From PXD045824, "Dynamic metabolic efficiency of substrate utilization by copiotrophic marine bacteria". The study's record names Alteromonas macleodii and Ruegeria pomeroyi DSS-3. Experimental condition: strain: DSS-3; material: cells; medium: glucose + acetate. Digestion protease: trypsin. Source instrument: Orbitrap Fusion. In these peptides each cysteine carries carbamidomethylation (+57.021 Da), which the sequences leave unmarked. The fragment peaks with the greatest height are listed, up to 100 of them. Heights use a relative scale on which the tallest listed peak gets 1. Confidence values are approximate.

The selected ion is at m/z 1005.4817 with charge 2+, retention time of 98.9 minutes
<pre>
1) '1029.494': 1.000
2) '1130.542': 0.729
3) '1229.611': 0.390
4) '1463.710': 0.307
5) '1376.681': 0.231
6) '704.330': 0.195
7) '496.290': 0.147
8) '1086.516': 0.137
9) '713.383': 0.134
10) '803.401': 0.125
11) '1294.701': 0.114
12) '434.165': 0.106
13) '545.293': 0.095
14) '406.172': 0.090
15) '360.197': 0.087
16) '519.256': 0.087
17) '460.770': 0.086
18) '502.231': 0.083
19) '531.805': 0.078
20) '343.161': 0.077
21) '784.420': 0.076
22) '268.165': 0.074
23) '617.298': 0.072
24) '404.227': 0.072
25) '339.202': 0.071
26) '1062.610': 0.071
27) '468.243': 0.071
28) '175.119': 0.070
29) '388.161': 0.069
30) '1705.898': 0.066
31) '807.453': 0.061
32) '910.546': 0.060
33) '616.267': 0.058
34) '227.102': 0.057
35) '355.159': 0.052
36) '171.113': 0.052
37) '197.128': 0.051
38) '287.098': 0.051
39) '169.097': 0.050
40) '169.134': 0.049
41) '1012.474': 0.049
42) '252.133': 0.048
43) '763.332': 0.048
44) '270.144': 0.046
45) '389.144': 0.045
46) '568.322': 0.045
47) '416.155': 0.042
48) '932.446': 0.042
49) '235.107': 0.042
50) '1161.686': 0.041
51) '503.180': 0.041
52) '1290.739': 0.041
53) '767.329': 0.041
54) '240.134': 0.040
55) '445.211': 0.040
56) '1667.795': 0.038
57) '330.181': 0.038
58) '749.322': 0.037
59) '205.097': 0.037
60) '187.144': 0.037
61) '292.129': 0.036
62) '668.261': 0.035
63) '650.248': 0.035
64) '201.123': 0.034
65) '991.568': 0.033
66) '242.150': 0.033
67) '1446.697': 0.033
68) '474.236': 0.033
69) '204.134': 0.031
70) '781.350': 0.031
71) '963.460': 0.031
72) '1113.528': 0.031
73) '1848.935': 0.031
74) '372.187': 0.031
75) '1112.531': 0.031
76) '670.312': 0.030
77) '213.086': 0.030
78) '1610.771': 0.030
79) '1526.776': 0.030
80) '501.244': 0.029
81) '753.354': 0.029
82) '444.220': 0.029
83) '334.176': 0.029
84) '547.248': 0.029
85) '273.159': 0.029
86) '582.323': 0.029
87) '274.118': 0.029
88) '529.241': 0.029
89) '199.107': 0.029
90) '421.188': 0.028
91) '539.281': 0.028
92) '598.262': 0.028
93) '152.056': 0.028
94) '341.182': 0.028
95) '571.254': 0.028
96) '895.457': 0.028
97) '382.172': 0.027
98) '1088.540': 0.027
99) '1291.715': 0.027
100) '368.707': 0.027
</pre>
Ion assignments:
175.119 y1
360.197 y3
617.298 y6
704.330 y7
803.401 y8
932.446 y9
1029.494 y10
1130.542 y11
1229.611 y12
1376.681 y13
1463.710 y14
1610.771 y15
1667.795 y16
171.113 b2
343.161 b4
547.248 b6
781.350 b8
1012.474 y10-NH3
1112.531 y11-H2O
382.172 b5-H2O
529.241 b6-H2O
616.267 b7-H2O
963.460 b10-H2O
519.256 a6
753.354 a8
199.107 int. TP
201.123 int. VT
205.097 int. GF
227.102 int. PE
235.107 int. FS
274.118 int. GFS-H2O
287.098 int. GGDG
292.129 int. GFS
334.176 int. SFV
1113.528 y11-H2O isotope
Sequences that fit:
  IGGDGFSFVTPEVSGAENAR, 99%
PTMs: none
Elemental formula: C87H132N24O31
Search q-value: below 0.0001
Species: Ruegeria pomeroyi
Residues whose order the peaks leave open: I1-G2, G3-D4, G15-E17, N18-A19